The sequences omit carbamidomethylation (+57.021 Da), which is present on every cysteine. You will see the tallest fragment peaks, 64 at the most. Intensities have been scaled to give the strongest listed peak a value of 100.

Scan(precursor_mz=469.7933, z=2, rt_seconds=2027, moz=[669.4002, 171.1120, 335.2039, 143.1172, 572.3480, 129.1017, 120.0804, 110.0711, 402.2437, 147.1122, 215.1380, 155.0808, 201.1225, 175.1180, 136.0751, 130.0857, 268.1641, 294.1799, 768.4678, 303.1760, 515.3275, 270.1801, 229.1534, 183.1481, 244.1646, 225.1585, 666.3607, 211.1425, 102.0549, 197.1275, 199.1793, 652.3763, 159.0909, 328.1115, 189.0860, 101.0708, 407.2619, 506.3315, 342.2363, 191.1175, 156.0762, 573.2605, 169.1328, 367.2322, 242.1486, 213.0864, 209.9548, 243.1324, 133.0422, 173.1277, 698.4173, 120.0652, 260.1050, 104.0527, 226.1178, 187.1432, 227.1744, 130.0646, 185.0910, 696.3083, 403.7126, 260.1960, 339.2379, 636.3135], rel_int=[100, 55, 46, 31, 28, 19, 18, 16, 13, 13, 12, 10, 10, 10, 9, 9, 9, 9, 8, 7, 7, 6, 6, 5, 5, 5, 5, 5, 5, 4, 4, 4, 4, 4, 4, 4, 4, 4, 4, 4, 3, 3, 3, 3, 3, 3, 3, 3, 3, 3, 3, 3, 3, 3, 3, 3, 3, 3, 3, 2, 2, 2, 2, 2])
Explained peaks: 175.1180: y1 +R, 303.1760: y3 +GA, 402.2437: y4 +V, 515.3275: y5 +I, 572.3480: y6 +G, 669.4002: y7 +P, 335.2039: y7^2, 768.4678: y8 +V, 171.1120: b2 +AV, 270.1801: b3 +V, 367.2322: b4 +P, 652.3763: y7-NH3, 143.1172: a2, 339.2379: a4, 155.0808: internal PG, 169.1328: internal VP-CO, 197.1275: internal VP, 268.1641: internal PGI
Potential peptides:
1. AVVPGIVGAR (prob. 99%)
Mods: none
Error: +1.2 ppm
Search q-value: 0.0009
Residues the ladder does not order: A1-V2, G8-A9

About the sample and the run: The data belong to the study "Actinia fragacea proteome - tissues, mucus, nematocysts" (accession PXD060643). Source species: Actinia fragacea. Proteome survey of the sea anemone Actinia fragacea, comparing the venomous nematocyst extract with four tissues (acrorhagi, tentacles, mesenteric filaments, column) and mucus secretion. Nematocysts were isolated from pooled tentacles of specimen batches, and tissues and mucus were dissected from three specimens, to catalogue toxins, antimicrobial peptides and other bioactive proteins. Sample conditions: extract: SDT buffer protein extract, trypsin digest. The peptides come from proteins digested with trypsin. Tandem mass spectra were obtained on Q Exactive HF.